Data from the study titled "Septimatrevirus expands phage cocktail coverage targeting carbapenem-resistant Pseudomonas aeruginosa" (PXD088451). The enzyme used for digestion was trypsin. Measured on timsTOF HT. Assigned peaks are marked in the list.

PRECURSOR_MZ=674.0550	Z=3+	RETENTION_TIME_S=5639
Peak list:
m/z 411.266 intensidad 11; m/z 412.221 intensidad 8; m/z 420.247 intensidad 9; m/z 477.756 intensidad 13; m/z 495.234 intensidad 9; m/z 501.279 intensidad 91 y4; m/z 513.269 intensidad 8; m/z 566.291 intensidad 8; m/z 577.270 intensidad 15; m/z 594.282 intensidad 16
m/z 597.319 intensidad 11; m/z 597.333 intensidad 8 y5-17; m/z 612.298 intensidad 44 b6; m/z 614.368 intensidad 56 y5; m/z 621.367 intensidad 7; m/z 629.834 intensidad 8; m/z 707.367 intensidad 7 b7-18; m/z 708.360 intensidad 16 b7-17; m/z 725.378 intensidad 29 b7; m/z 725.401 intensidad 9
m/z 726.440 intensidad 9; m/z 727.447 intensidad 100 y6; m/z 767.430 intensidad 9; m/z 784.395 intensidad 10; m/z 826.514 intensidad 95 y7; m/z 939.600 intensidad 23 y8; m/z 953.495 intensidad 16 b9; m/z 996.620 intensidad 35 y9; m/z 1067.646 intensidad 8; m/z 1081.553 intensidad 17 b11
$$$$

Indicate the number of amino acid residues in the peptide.
It has 19 residues.

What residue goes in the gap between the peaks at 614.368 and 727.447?
The spacing of 113.079 matches leucine or isoleucine (L/I), whose residue mass is 113.084.

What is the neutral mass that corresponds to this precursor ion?
It comes to 2019.143 Da, via (m/z − 1.00728) × 3.

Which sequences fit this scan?
QADPTVLLDAGIVILPQTR (0.99)

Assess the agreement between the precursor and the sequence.
The expected m/z is 674.0528, making the error +3.3 ppm.

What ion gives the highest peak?
That peak, m/z 727.447, is y6: the last 6 residues (ILPQTR), charge 1+.

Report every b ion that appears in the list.
b6, b7, b9 and b11.